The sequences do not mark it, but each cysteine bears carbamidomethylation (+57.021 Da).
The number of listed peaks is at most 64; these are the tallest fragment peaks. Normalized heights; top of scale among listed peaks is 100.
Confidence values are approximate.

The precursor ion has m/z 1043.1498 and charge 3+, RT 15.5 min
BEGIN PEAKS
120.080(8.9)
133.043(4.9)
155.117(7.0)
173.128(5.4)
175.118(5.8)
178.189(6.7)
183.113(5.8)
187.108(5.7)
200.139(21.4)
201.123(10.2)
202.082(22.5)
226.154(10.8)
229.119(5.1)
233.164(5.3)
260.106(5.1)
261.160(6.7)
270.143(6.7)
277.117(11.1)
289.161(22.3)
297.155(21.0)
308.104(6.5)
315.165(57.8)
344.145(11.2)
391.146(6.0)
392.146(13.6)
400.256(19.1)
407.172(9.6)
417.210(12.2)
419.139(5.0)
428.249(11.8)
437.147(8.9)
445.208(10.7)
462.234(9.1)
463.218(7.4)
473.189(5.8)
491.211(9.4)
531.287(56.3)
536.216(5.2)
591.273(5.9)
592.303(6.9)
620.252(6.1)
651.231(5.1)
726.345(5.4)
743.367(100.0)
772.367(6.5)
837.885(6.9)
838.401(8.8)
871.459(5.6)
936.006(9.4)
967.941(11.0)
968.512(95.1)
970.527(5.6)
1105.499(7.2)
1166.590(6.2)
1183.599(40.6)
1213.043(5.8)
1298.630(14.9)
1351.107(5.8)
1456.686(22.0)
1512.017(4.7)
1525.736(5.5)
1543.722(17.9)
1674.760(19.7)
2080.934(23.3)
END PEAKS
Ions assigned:
ion	m/z
y1	175.118
y2	289.161
y4	531.287
y6	743.367
y7	871.459
y8	968.512
y10	1183.599
y10++	592.303
y11	1298.630
y13	1456.686
y14	1543.722
y14++	772.367
y15	1674.760
y15++	837.885
y18	2080.934
y19++	1105.499
b2	201.123
b3	315.165
b4	428.249
y6-NH3	726.345
b2-H2O	183.113
b3-H2O	297.155
a2	173.128
a4	400.256
int(SN)	202.082
int(PK)	226.154
int(VE)	229.119
int(IF-CO)	233.164
int(CV)	260.106
int(IF)	261.160
int(FE)	277.117
int(FC)	308.104
int(EDV)	344.145
int(CVM)	391.146
int(FED)	392.146
int(FCV)	407.172
int(EFC-H2O)	419.139
int(EFC)	437.147
int(SNIF)	462.234
int(EDVE)	473.189
int(FEDV)	491.211
int(VEFC)	536.216
immonium F	120.080
immonium C(cam)	133.043
ID: ISNIFEDVEFCVMSGTDSQPKPDLENR 0.99
PTMs: only the fixed ones
Calculated monoisotopic mass: 3126.4274 Da
Backbone bonds with an ion: 16 of 26

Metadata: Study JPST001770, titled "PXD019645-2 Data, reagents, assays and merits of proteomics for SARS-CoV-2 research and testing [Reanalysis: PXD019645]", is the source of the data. Enzymatic digestion was performed using trypsin. The instrument used was Orbitrap Fusion Lumos.